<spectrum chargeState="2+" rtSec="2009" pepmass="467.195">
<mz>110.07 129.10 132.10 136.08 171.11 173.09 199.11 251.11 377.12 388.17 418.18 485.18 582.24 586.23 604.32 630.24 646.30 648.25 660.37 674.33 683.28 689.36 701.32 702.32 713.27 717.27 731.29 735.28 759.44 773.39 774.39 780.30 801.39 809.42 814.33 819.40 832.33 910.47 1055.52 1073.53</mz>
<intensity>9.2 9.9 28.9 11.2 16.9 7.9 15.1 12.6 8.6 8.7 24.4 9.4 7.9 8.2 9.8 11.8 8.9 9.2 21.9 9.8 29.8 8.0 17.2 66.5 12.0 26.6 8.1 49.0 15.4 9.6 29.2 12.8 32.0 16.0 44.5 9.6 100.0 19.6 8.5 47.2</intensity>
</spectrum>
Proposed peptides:
#1 TPSMEHTM	secure
Modified residues: none
Calculated mass: 932.3732 Da
Intensity explained: 43%
Backbone bonds with an ion: 5 of 7
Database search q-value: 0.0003
Taxon: Homo sapiens
Assigned peaks:
mz,ion
251.11,y2
388.17,y3
648.25,y5
735.28,y6
832.33,y7
199.11,b2
683.28,b6
630.24,y5-H2O
717.27,y6-H2O
814.33,y7-H2O
171.11,a2
485.18,int SMEH
582.24,int PSMEH
110.07,Imm-H

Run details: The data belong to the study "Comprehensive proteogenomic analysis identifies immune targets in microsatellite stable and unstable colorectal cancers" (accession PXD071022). The sample under study is from Homo sapiens. Sample details: material: primary tumor tissue (large intestine); clinical group: colorectal adenocarcinoma; extract: HLA class I peptides (W6/32 immunoprecipitation). The analysis was done without digesting the sample with a protease. Data acquired on Orbitrap Ascend.